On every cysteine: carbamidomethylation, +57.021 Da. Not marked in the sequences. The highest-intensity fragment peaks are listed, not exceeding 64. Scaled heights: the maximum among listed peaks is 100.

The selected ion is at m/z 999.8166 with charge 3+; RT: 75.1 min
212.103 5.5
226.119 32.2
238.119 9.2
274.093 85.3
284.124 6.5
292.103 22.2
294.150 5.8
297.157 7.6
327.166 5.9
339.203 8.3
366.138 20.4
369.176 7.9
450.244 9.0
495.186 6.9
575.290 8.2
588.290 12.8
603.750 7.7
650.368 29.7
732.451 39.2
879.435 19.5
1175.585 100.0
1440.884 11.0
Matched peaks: 297.157 is int. PAQ; 450.244 is y3; 588.290 is y11^2; 650.368 is y5; 879.435 is y8; 1175.585 is y11
Proposed peptide: DASDM[Oxidation]VQFINSILDGTVPAQGGDSIFQR 60%

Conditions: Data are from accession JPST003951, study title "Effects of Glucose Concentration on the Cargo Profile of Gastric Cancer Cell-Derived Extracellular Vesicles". The sample was prepared from Mus musculus. Recorded for this sample: strain: GAN-KP gastric cancer cells; material: extracellular vesicles from conditioned medium. Enzyme: trypsin. Which instrument? Q Exactive.